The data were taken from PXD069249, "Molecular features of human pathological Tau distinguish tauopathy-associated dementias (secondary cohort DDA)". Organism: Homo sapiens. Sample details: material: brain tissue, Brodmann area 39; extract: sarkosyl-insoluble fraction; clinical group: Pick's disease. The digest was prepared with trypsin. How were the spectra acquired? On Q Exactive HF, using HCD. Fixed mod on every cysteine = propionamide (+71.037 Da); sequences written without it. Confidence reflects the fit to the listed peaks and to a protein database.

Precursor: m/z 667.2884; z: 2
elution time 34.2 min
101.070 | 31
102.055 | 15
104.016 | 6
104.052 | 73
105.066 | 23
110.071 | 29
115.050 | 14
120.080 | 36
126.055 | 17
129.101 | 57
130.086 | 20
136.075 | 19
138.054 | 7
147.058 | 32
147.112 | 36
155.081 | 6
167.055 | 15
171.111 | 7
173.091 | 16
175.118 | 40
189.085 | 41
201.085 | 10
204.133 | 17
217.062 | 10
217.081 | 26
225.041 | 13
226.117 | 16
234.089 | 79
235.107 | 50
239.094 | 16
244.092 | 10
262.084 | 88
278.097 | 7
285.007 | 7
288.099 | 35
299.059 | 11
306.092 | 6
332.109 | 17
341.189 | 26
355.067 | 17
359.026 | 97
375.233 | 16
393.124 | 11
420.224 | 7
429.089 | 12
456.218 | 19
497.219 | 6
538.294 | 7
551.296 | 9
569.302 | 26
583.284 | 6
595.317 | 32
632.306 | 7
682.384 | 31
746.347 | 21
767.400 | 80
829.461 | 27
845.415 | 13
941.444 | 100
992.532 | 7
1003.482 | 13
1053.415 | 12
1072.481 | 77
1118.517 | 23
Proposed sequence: SCMCTAGYSLR, probability 0.99
Molecular formula: C53H88N16O18S3; Monoisotopic mass: 1332.5625 Da; Mass error: -0.2 ppm; Bond coverage: 7 of 10; From protein: Prolow-density lipoprotein receptor-related protein 1 (LRP1, Q07954); Residues: 1870-1880; Neutral mass: 1332.562 Da; Residues the ladder does not order: S1-C2, T5-A6, S9-L10
Identified fragments:
101.070 | 31 <?>
102.055 | 15 <?>
104.016 | 6 <?>
104.052 | 73 <immonium M>
105.066 | 23 <?>
110.071 | 29 <?>
115.050 | 14 <?>
120.080 | 36 <?>
126.055 | 17 <?>
129.101 | 57 <?>
130.086 | 20 <?>
136.075 | 19 <immonium Y>
138.054 | 7 <?>
147.058 | 32 <?>
147.112 | 36 <?>
155.081 | 6 <?>
167.055 | 15 <?>
171.111 | 7 <?>
173.091 | 16 <?>
175.118 | 40 <y1>
189.085 | 41 <?>
201.085 | 10 <?>
204.133 | 17 <?>
217.062 | 10 <?>
217.081 | 26 <?>
225.041 | 13 <?>
226.117 | 16 <?>
234.089 | 79 <a2>
235.107 | 50 <?>
239.094 | 16 <?>
244.092 | 10 <?>
262.084 | 88 <b2>
278.097 | 7 <?>
285.007 | 7 <?>
288.099 | 35 <?>
299.059 | 11 <?>
306.092 | 6 <?>
332.109 | 17 <?>
341.189 | 26 <?>
355.067 | 17 <?>
359.026 | 97 <?>
375.233 | 16 <y3>
393.124 | 11 <b3>
420.224 | 7 <?>
429.089 | 12 <?>
456.218 | 19 <?>
497.219 | 6 <?>
538.294 | 7 <y4>
551.296 | 9 <?>
569.302 | 26 <?>
583.284 | 6 <?>
595.317 | 32 <y5>
632.306 | 7 <?>
682.384 | 31 <?>
746.347 | 21 <?>
767.400 | 80 <y7>
829.461 | 27 <?>
845.415 | 13 <?>
941.444 | 100 <y8>
992.532 | 7 <?>
1003.482 | 13 <?>
1053.415 | 12 <?>
1072.481 | 77 <y9>
1118.517 | 23 <?>